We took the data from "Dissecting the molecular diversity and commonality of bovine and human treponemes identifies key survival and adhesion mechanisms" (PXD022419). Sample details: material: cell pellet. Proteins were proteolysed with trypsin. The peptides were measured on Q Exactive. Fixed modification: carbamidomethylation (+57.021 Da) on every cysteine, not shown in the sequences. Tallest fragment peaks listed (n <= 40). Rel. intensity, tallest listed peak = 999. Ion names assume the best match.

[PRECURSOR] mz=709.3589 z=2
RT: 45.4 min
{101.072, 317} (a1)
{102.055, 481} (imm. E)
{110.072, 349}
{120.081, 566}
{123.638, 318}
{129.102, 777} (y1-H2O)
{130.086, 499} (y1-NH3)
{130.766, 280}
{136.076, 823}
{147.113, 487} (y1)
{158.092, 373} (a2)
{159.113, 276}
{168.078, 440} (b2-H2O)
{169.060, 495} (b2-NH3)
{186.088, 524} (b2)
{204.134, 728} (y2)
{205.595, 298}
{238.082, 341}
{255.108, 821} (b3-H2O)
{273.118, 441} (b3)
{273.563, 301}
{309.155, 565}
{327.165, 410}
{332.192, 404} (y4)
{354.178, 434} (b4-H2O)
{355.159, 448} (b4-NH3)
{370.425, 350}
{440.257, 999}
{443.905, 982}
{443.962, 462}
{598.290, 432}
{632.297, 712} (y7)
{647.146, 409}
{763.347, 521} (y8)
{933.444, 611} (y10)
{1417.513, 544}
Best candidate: QGSVIGLMGENGAGK
Estimated probability: 0.99
PTMs: none
Molecular formula: C58H100N18O21S
Monoisotopic mass: 1416.7031 Da
Intensity explained: 52%
Bonds covered: 8 of 14
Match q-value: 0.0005
Protein match: Ribose/galactose/methyl galactoside import ATP-binding protein (mglA, A0A0B7GQP1)